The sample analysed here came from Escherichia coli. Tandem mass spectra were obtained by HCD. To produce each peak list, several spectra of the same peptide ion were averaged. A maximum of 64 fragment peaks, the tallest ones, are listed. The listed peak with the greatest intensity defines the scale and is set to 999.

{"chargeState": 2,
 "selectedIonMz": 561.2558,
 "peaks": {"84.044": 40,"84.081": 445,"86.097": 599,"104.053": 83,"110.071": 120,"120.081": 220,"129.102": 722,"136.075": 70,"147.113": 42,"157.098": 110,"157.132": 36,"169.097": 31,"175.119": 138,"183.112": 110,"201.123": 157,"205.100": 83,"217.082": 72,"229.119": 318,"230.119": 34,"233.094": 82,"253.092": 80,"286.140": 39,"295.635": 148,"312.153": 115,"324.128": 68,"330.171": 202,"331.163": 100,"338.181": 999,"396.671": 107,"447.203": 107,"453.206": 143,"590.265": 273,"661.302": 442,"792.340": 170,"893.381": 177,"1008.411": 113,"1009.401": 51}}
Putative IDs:
#1 LDTMAHDYR	secure
Modifications: none; Calculated mass: 1120.4971 Da; Intensity explained: 74%; Cleavages seen: 8 of 8; Protein: Z-ring associated protein G (zapG, P0ADW3); Organism: Escherichia coli
Explained peaks:
- y1, 175.119
- y2, 338.181
- y3, 453.206
- y4, 590.265
- y4^2, 295.635
- y5, 661.302
- y5^2, 331.163
- y6, 792.340
- y6^2, 396.671
- y7, 893.381
- y7^2, 447.203
- y8, 1008.411
- b2, 229.119
- b3, 330.171
- b3-H2O, 312.153
- a2, 201.123
- int TM-CO, 205.100
- int DT, 217.082
- int TM, 233.094
- int HD, 253.092
- int AHD, 324.128
- imm(L/I), 86.097
- imm(M), 104.053
- imm(H), 110.071
- imm(Y), 136.075
- b2 M+1, 230.119
- y8 M+1, 1009.401